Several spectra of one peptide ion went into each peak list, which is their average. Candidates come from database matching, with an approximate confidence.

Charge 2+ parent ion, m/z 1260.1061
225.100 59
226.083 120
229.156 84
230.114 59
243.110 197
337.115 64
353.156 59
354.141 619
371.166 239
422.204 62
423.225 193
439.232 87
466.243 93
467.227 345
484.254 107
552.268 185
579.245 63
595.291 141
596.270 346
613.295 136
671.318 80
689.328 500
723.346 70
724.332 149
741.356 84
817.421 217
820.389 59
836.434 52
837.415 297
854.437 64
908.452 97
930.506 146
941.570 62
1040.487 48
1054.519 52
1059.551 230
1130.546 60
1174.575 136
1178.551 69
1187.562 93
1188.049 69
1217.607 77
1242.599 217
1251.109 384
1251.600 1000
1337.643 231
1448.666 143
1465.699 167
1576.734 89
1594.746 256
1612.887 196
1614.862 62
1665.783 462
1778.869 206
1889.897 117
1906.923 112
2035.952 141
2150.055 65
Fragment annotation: 423.225: y3 +FEK | 552.268: y4 +E | 689.328: y5 +H | 817.421: y6 +K | 930.506: y7 +L | 1059.551: y8 +E | 1174.575: y9 +D | 1337.643: y10 +Y | 1465.699: y11 +Q | 1594.746: y12 +E | 1665.783: y13 +A | 1778.869: y14 +L | 1906.923: y15 +Q | 2035.952: y16 +E | 243.110: b2 +QN | 371.166: b3 +Q | 484.254: b4 +L | 613.295: b5 +E | 741.356: b6 +Q | 854.437: b7 +L | 1054.519: b9 +AE | 671.318: y5-H2O | 1448.666: y11-NH3 | 1576.734: y12-H2O | 1889.897: y15-NH3 | 1130.546: y18-NH3 2+ | 1187.562: y19-NH3 2+ | 225.100: b2-H2O | 226.083: b2-NH3 | 353.156: b3-H2O | 354.141: b3-NH3 | 466.243: b4-H2O | 467.227: b4-NH3 | 595.291: b5-H2O | 596.270: b5-NH3 | 723.346: b6-H2O | 724.332: b6-NH3 | 836.434: b7-H2O | 837.415: b7-NH3 | 908.452: b8-NH3 | 1040.487: b17-NH3 2+ | 1178.551: b19-NH3 2+ | 1251.109: precursor-H2O 2+ | 1251.600: precursor-NH3 2+ | 1188.049: y19-NH3 2+ isotope
Interpretation: QNQLEQLAEQYDELKHEFEK
Match probability: 99%
Modified residues: none | Monoisotopic mass: 2518.1976 Da | Bonds covered: 16 of 19 | Source protein: DNA-directed RNA polymerase subunit beta (rpoB, P0A8V2) | Position in protein: 1008-1027 | Organism: Escherichia coli | Residues whose order the peaks leave open: Q1-N2, F18-K20

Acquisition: Species: Escherichia coli. Precursors were fragmented using HCD.